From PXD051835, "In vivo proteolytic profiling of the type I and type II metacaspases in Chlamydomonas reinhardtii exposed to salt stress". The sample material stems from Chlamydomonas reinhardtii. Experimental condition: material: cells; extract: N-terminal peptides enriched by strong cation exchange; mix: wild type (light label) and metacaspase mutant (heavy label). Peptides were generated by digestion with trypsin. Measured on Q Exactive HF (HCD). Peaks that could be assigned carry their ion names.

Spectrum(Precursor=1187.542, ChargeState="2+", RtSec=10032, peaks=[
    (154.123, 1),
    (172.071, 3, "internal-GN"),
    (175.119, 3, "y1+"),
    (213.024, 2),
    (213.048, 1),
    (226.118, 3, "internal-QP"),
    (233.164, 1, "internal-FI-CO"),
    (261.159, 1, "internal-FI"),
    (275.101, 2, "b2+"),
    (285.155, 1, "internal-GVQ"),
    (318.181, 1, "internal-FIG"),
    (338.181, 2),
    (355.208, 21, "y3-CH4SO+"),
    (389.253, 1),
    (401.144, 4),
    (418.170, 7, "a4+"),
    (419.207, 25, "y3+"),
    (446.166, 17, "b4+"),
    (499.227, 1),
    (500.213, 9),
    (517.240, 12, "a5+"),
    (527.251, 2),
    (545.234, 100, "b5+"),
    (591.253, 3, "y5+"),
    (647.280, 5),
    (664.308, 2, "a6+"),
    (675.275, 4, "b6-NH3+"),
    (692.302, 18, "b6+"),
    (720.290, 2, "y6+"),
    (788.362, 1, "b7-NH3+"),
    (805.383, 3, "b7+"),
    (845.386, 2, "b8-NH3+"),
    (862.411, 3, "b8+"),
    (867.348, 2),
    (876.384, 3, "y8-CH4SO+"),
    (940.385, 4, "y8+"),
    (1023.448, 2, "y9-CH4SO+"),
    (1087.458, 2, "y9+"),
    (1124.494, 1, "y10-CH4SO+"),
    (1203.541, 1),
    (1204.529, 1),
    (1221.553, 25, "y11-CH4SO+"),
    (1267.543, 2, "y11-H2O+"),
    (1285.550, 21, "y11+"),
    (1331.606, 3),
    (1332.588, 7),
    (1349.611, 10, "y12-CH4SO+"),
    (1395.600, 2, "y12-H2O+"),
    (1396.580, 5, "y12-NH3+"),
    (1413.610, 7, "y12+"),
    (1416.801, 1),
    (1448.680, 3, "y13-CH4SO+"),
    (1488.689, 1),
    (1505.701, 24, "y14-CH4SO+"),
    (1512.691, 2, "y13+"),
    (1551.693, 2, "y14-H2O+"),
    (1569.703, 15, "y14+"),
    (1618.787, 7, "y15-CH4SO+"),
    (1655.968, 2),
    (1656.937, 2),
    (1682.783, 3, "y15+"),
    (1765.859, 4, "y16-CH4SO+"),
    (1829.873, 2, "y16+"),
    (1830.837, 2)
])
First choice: (-17.03)-QYGNVFIGVQPTFGYEGDPM(+15.99)R, probability 99%
Matched intensity: 88% | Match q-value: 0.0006 | Measured neutral mass: 2373.069 Da | Order taken from the database: Q1-Y2, G3-N4, P11-T12, G14-Y15, G17-D18, P19-M20